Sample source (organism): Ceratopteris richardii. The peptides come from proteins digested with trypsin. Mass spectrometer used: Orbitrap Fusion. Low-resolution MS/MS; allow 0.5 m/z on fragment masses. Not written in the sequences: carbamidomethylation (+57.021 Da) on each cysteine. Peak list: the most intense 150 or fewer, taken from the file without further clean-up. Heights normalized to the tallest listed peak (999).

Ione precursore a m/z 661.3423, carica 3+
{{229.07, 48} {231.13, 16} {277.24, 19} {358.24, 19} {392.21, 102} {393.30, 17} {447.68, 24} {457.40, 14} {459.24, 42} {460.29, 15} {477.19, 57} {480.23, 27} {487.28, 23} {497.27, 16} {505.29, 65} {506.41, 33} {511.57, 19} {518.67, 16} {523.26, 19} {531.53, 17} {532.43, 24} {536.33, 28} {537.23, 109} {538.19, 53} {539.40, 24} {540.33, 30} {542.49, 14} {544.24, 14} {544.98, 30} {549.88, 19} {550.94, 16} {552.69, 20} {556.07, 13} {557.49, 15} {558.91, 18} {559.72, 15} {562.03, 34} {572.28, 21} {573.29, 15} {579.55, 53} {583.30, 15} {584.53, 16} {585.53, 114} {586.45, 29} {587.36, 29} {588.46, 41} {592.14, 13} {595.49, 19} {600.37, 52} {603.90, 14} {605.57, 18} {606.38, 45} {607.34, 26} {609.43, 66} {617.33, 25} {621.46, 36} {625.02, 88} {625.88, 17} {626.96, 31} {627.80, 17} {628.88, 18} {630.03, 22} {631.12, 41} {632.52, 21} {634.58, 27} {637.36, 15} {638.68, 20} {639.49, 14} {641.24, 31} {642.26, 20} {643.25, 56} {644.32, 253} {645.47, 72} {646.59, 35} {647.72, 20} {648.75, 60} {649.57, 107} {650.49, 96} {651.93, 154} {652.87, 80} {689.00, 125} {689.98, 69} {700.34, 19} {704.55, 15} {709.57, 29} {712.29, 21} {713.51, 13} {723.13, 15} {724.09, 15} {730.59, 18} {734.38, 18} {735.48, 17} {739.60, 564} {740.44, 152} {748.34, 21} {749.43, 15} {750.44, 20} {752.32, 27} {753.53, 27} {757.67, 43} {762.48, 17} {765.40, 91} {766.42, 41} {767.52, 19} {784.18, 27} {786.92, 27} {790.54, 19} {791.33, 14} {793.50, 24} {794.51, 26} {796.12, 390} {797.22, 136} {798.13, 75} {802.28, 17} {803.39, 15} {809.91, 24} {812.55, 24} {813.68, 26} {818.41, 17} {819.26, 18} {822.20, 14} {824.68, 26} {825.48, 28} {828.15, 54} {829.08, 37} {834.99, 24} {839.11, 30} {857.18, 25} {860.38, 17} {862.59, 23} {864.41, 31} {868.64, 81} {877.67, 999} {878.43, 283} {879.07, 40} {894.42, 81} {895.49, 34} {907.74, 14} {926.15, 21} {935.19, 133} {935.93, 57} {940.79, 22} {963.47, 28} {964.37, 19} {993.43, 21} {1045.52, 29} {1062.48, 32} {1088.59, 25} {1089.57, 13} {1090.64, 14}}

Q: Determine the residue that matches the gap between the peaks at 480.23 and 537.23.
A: Gap of 57.00 observed, consistent with residue mass 57.02 for glycine (G).

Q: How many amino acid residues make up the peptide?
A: Residue count: 18.

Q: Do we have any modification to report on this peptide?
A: No, nothing to report.

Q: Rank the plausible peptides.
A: LDYLTKPSGLEDIGFGEK
Probability: 0.99
Other contenders: none found

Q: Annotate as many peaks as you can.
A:
229.07 → b2
392.21 → b3
393.30 → b3 isotope
480.23 → y4
505.29 → b4
537.23 → y5
585.53 → y16+++
606.38 → b5
625.02 → y12++
689.00 → y13++
739.60 → y14++
765.40 → y7
766.42 → y7 isotope
796.12 → y15++
825.48 → b15++
868.64 → y16-H2O++
877.67 → y16++
894.42 → y8
895.49 → y8 isotope
935.19 → y17++
1088.59 → b10
1089.57 → b10 isotope